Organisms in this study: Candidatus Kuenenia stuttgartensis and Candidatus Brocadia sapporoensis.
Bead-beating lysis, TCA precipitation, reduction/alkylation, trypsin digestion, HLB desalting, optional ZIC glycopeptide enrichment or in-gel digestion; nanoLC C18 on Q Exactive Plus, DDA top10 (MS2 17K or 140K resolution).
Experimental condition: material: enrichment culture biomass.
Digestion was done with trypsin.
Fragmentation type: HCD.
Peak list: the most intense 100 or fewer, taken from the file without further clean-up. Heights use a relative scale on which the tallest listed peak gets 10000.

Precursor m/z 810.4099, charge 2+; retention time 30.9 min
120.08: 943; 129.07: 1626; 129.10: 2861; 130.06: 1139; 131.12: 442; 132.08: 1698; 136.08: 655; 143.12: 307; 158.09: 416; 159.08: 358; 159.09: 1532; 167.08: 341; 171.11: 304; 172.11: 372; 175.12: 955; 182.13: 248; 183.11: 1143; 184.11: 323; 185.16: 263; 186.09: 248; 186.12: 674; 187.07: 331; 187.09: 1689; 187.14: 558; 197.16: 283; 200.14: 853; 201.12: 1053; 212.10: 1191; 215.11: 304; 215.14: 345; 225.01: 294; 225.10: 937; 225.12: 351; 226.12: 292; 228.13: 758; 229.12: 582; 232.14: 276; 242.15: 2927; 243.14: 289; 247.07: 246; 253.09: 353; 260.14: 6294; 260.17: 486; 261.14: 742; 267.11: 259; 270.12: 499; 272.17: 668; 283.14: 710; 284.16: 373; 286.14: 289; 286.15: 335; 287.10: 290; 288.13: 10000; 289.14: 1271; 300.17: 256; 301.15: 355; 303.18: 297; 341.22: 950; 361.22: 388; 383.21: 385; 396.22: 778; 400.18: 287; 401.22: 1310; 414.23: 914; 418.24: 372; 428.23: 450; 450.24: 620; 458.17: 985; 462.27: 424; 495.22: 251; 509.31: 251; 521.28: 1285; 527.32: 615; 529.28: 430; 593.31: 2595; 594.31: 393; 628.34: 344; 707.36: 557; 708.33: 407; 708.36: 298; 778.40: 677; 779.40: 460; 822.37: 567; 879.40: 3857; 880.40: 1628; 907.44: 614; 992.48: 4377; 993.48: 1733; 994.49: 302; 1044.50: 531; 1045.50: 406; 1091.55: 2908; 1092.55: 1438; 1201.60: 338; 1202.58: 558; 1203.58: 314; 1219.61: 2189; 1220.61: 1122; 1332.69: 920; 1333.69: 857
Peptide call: TWIQVIGNDMTTAR[Methyl] 60%; none of these 40%
Peak labels: y2 260.17; y3 361.22; y4 462.27; y5 593.31; y6 708.33; y7 822.37; y8 879.40; y9 992.48; y10 1091.55; y11 1219.61; y12 1332.69; b2 288.13; b3 401.22; b4 529.28; b5 628.34; y1-NH3 172.11; y2-NH3 243.14; y11-H2O 1201.60; y11-NH3 1202.58; b2-H2O 270.12; b3-H2O 383.21; a2 260.14; int IG-CO 143.12; int IG 171.11; int QV-CO 200.14; int QV 228.13; int IQ 242.15; int DM 247.07; int WI-CO 272.17; int GND 287.10; int WI 300.17; int IQV 341.22; int IGND 400.18; int WIQ 428.23; Imm-W 159.09; a2 iso1 261.14; b2 iso1 289.14; y5 iso1 594.31; y8 iso1 880.40; y9 iso1 993.48; y9 iso2 994.49; y10 iso1 1092.55; y11-NH3 iso1 1203.58; y11 iso1 1220.61; y12 iso1 1333.69